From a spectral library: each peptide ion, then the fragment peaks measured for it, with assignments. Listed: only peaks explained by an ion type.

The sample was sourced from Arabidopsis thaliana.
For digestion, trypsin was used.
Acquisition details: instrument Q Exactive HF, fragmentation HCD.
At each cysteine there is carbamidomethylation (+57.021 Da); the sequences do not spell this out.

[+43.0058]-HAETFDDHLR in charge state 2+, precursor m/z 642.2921
110.072 78 immonium H
153.077 66 a1
175.119 34 y1
181.072 64 b1
252.109 40 b2
288.202 9 y2
381.152 8 b3
425.262 87 y3
540.292 39 y4
552.258 7 y9 2+
633.781 72 parent-NH3 2+
655.319 30 y5
802.385 45 y6
903.431 97 y7
1014.462 15 y8-H2O
1032.474 65 y8
1103.510 100 y9
Assignment confidence: 85%